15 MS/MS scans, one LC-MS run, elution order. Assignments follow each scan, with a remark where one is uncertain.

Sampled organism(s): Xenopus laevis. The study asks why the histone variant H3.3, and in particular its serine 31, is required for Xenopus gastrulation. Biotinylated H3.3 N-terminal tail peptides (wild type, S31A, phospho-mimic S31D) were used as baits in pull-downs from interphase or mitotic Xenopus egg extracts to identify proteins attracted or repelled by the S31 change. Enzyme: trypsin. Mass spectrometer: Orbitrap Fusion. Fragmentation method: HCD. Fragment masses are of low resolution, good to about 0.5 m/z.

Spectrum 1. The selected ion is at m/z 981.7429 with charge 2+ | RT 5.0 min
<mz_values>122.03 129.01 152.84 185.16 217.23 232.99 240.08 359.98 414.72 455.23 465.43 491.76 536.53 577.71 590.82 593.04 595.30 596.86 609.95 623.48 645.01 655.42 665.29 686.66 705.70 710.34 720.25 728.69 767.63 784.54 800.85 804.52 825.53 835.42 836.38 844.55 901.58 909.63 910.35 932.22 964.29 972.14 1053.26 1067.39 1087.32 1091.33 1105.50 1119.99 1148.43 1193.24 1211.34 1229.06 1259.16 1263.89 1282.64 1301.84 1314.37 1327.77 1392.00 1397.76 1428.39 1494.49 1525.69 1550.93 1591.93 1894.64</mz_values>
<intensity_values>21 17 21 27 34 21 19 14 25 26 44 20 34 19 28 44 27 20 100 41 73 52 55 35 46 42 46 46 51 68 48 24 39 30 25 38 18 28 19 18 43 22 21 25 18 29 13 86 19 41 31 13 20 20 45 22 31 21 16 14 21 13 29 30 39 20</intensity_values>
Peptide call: unidentified

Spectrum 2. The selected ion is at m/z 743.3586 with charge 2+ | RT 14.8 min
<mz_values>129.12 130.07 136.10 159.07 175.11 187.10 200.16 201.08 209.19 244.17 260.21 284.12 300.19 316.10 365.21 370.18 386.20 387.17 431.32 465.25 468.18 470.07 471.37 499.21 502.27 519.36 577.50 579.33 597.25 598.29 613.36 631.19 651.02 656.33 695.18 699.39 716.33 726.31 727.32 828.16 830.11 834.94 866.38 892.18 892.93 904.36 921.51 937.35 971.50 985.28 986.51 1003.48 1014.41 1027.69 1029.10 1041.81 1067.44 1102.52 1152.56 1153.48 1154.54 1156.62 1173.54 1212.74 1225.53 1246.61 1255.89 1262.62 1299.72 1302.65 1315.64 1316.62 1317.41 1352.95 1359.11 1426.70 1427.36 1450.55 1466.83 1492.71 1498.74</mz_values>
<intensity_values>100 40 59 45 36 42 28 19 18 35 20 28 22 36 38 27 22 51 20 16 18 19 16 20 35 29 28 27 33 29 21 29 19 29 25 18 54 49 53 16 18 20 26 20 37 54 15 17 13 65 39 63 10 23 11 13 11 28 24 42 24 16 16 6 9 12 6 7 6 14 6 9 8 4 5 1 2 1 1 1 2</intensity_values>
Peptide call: unidentified

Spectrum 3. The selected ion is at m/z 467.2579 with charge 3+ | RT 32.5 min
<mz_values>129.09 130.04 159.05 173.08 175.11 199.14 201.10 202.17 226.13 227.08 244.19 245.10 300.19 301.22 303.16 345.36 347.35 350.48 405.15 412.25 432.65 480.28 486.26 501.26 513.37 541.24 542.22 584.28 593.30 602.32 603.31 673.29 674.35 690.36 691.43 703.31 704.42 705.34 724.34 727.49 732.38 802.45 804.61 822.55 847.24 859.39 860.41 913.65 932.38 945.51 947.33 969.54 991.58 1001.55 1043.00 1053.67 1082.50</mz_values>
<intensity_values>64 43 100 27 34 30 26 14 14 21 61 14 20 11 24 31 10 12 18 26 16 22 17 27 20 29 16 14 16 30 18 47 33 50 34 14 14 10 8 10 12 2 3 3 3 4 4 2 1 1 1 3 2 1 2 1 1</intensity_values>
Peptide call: KLGELWAEQTPK, 0.70 or none of these, 0.30
Peak identities: y1-H2O = 129.09, W immonium = 159.05, y3++ = 173.08, y2-H2O = 226.13, y2-NH3 = 227.08, y2 = 244.19, y3 = 345.36, a5 = 513.37, b5 = 541.24, y5-H2O = 584.28, y5 = 602.32, y6 = 673.29, b6 = 727.49, y7 = 859.39

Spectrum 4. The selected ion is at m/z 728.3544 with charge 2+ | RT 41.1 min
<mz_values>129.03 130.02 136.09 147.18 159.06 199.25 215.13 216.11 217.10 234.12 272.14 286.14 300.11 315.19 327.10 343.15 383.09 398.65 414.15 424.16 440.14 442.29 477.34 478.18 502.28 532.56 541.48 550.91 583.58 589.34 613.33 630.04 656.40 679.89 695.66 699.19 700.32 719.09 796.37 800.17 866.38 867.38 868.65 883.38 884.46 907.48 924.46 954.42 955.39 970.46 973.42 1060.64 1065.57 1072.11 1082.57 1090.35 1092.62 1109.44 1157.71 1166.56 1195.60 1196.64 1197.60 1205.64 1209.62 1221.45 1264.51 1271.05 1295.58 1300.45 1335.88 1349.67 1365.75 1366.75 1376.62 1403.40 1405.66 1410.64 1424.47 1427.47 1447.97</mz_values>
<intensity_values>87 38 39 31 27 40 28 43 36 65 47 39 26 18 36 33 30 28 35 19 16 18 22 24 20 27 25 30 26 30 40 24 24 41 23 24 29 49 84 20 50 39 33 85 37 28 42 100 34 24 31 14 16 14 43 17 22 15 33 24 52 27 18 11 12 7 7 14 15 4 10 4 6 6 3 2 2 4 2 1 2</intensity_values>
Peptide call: no confident match

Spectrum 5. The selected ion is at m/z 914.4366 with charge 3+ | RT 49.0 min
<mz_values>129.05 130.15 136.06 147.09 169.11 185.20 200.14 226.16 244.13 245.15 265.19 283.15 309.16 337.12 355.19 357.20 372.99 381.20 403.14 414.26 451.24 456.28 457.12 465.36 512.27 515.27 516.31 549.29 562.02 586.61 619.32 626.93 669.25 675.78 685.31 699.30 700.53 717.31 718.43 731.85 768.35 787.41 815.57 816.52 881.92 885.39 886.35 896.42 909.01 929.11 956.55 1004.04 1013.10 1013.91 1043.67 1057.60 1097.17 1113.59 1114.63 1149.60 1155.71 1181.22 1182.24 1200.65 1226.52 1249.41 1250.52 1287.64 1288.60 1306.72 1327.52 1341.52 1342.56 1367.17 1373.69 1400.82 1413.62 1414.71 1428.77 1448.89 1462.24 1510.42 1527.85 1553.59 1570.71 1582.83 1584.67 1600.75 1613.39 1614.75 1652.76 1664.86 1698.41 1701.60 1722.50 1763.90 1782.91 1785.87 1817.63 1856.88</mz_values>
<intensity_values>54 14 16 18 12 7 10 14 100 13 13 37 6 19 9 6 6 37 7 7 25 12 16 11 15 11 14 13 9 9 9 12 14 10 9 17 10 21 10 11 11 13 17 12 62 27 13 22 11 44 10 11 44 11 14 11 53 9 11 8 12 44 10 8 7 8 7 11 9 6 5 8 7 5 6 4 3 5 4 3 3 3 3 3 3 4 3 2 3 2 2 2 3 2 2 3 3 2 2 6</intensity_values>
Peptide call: unknown

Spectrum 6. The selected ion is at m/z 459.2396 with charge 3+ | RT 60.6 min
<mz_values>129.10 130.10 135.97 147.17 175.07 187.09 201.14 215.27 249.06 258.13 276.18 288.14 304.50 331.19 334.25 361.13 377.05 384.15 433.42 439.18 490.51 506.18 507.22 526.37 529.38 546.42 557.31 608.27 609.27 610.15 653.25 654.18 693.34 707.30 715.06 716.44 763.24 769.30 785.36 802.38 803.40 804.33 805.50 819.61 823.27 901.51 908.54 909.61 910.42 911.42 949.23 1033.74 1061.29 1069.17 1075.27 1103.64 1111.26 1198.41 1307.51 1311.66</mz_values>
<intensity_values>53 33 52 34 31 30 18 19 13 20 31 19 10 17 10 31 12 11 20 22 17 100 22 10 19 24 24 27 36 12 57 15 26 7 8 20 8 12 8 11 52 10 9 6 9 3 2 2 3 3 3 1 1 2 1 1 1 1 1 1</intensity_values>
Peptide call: none found

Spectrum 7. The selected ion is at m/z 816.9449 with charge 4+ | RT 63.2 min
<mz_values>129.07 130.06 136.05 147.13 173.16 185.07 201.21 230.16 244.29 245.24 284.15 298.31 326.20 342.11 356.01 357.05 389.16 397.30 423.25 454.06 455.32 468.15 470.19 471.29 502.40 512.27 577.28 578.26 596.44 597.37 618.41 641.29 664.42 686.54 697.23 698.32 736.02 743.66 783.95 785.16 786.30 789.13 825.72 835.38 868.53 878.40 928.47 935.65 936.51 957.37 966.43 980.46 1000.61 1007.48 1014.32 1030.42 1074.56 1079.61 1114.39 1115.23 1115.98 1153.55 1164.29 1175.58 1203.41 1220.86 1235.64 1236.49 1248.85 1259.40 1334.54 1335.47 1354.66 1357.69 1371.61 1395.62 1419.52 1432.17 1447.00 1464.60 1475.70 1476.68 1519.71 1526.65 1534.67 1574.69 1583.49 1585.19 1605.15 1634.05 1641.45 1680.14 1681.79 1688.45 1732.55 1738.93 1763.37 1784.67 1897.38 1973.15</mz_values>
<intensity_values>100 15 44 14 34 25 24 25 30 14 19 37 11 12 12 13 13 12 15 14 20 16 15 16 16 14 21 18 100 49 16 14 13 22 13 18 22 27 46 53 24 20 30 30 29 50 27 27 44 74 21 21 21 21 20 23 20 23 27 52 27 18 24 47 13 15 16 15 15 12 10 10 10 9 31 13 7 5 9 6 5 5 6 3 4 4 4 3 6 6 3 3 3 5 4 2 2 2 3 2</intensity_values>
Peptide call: IGILHENFQTLKPEDTFEDVITKPPVRK, 0.90
Matched intensity: 27%
Peak identities: y1-H2O = 129.07, y1 = 147.13, b3 = 284.15, b7++ = 389.16, b4 = 397.30, b10++ or y10++ = 577.28, y5 = 596.44, y5 13C = 597.37, y11++ = 641.29, b19+++ = 743.66, y7 = 825.72, b15++ or y22+++ = 868.53, b19++ = 1114.39, b10 = 1153.55, b20++ = 1164.29, b21++ = 1220.86, y21-H2O++ = 1235.64, b25++ = 1432.17

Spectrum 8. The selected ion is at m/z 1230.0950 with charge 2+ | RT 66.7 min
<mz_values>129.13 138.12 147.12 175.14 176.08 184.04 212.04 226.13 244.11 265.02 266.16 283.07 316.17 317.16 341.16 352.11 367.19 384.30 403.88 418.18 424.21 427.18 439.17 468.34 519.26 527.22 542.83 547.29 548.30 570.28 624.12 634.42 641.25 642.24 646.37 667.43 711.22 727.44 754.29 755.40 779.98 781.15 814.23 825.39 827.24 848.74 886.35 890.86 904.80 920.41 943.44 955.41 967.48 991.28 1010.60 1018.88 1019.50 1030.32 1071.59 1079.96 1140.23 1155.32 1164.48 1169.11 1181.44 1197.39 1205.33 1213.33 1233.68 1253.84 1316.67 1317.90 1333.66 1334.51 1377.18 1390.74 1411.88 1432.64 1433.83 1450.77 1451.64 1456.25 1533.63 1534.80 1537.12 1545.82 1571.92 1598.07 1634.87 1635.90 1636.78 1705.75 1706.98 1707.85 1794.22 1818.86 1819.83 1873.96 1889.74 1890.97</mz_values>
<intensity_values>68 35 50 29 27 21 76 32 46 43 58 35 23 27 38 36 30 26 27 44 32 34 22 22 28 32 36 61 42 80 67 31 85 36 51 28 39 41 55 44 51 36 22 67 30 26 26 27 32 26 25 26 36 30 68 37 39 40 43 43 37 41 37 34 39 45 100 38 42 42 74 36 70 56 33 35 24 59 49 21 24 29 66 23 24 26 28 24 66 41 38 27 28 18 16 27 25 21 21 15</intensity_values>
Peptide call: NPATGEALATTVQGEEEDVETAVK, 0.99
Matched intensity: 36%
Peak identities: y1-H2O = 129.13, y1 = 147.12, a2 = 184.04, b2 = 212.04, b3 = 283.07, y3 = 317.16, b4-NH3 = 367.19, b4 = 384.30, y4 = 418.18, y5 = 547.29, b6 = 570.28, b7 = 641.25, b7 13C = 642.24, y6 = 646.37, y12++ = 667.43, b8 = 754.29, b9 = 825.39, y9 = 1019.50, y12 = 1333.66, y12 13C = 1334.51, y13 = 1432.64, y13 13C = 1433.83, y14 = 1533.63, y14 13C = 1534.80, y15 = 1634.87, y15 13C = 1635.90, y16 = 1705.75, y17 = 1818.86, y17 13C = 1819.83

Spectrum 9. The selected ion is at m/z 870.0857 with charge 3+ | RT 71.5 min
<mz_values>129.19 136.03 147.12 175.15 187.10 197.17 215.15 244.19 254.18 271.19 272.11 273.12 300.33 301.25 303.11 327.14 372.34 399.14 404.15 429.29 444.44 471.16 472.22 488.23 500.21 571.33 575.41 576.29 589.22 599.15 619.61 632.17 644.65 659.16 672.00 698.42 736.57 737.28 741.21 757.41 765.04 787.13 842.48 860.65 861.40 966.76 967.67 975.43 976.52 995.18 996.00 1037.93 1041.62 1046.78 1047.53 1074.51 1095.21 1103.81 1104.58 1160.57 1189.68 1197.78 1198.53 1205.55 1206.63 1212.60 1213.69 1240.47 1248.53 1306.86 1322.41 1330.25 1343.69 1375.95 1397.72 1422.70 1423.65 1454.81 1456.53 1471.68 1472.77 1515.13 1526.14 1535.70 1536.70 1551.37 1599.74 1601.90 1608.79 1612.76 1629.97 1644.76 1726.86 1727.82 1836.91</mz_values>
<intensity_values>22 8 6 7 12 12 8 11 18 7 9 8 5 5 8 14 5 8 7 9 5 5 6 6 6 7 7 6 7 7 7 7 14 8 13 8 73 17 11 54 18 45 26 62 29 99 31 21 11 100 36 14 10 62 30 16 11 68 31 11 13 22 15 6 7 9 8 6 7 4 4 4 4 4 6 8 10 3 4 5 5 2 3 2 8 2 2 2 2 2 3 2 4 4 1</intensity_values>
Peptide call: LTGMNCGPDFTPSFANLGRPSVGNR, 0.99
Matched intensity: 55%
Peak identities: y1 = 175.15, a2 = 187.10, b2-H2O = 197.17, b2 = 215.15, a3 = 244.19, b3-H2O = 254.18, y2-H2O = 271.19, b3 = 272.11, b5-NH3 = 500.21, y12++ = 644.65, b7-H2O = 659.16, y20+++ = 698.42, y14++ = 736.57, b8-NH3 = 757.41, y15++ = 787.13, y8 = 842.48, y16++ = 860.65, y18++ = 966.76, y19++ = 995.18, y20-H2O++ or y20-NH3++ = 1037.93, y20++ = 1046.78, y21++ = 1103.81, y23++ = 1197.78, y14-NH3 = 1454.81, y14 = 1471.68, y14 13C = 1472.77

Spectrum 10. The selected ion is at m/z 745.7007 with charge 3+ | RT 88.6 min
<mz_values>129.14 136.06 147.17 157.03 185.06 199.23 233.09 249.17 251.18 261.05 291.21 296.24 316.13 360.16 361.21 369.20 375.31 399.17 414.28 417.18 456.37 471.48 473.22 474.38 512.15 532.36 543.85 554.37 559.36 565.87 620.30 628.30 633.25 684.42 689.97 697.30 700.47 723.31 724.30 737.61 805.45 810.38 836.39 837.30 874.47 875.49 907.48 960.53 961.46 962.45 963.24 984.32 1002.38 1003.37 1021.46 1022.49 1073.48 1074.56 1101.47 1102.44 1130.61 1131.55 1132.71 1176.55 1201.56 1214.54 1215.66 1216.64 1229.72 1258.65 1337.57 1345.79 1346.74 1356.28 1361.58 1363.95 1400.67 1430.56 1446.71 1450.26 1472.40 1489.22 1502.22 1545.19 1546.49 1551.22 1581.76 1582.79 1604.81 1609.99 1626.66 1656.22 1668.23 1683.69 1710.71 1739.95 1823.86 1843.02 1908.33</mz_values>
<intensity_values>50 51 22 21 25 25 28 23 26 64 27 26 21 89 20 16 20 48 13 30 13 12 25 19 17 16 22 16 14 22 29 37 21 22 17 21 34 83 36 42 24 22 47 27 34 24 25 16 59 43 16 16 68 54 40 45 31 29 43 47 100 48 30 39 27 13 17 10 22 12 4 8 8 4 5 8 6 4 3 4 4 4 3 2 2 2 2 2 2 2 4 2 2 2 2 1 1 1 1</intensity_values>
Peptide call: HLYTLDSGDVINALCFSPNR, 0.99
Matched intensity: 31%
Peak identities: Y immonium = 136.06, y1-H2O = 157.03, b2-H2O = 233.09, b2 = 251.18, y3-NH3 = 369.20, b3 = 414.28, y4 = 473.22, y5 = 620.30, b5 = 628.30, b13++ = 700.47, y6 = 723.31, y6 13C = 724.30, y7 = 836.39, y7 13C = 837.30, y8 = 907.48, b9 = 1002.38, b9 13C = 1003.37, y9 = 1021.46, b10 = 1101.47, b11 = 1214.54

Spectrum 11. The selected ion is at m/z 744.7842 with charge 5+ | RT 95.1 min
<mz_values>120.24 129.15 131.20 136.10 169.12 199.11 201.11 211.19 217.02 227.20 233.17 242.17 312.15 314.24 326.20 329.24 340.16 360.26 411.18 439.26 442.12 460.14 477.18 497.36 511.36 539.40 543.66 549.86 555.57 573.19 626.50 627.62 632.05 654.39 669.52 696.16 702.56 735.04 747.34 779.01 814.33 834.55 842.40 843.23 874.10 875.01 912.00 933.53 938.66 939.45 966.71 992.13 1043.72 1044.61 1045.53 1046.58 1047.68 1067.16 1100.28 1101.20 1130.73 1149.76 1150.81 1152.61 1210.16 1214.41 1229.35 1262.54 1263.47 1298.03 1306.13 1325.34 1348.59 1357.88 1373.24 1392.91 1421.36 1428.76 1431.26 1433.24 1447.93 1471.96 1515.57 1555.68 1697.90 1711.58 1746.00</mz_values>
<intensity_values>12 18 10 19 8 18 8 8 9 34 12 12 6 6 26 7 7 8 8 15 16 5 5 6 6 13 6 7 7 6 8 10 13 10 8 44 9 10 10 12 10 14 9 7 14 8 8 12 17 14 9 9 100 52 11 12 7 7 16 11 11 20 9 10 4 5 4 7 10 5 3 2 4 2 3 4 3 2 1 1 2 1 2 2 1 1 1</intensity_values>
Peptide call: none found

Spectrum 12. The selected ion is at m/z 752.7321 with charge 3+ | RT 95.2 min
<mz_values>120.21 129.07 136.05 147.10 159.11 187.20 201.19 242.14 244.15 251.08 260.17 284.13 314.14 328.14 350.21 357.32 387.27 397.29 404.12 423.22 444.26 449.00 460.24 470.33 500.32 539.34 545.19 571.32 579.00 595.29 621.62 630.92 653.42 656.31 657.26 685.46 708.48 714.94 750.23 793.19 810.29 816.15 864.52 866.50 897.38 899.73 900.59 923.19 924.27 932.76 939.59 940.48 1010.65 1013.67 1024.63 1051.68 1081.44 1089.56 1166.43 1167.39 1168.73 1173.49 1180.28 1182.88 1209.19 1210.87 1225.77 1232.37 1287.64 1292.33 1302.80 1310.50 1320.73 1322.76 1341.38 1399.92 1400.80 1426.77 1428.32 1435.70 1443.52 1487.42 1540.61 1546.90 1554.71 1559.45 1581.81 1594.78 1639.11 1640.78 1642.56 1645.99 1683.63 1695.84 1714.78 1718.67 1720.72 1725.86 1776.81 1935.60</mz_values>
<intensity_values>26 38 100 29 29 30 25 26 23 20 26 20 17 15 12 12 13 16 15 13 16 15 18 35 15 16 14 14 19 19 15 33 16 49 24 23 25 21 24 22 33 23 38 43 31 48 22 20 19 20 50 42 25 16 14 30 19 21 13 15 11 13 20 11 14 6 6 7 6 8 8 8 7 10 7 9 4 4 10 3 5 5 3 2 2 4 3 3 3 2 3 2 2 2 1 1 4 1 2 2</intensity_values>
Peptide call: SVPETPPDIFYAPSVPVAELK, 0.99
Matched intensity: 31%
Peak identities: F immonium = 120.21, y1-H2O = 129.07, Y immonium = 136.05, y1 = 147.10, a2 = 159.11, b2 = 187.20, y2-H2O = 242.14, y2 = 260.17, b3 = 284.13, y4 = 460.24, y9++ = 470.33, y6 = 656.31, y6 13C = 657.26, y9 = 939.59, y10 = 1010.65, y12 = 1320.73, y15 = 1645.99

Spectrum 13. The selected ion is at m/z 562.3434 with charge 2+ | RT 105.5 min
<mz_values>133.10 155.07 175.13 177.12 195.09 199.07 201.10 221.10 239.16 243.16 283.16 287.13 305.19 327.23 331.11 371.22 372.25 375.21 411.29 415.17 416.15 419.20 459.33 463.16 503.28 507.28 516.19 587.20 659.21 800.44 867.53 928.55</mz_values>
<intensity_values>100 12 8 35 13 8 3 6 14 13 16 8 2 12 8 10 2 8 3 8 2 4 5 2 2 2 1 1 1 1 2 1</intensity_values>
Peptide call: unassigned

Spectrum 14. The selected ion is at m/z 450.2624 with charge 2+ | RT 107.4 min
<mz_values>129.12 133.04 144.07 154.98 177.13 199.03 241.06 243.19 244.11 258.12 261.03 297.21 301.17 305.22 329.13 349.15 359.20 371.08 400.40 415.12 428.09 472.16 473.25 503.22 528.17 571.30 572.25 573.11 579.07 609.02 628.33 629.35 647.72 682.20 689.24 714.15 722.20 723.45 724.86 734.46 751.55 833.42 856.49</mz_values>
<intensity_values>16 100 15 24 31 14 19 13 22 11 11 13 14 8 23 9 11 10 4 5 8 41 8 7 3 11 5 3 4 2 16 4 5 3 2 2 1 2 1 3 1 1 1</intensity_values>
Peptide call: KEAVLPDK, 0.50 or none of these, 0.50
Peak identities: y1-H2O = 129.12, b2-NH3 = 241.06, y2-H2O = 244.11, b2 = 258.12, a3 = 301.17, b3 = 329.13, y3 = 359.20, b4 = 428.09, y4 = 472.16, y4 13C = 473.25, y5 = 571.30, y5 13C = 572.25

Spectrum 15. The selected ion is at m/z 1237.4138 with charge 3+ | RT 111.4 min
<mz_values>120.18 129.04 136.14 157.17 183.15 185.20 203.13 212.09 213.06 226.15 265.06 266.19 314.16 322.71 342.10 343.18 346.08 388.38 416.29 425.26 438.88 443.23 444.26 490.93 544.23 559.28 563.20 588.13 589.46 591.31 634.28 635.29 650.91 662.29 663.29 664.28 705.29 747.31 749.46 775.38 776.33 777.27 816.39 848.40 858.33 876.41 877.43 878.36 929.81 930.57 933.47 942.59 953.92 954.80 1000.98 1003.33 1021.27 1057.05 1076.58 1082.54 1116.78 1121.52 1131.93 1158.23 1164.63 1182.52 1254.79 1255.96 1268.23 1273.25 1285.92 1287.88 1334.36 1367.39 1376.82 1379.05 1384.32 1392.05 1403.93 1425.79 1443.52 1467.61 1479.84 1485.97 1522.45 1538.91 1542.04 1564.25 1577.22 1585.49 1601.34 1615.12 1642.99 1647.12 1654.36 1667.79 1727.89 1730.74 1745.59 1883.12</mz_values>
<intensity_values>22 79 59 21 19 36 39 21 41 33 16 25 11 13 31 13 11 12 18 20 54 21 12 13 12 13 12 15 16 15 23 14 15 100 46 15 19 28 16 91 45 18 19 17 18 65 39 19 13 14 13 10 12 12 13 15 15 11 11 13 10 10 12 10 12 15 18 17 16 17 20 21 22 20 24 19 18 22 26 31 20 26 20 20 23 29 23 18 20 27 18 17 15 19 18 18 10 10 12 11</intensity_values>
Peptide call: not identified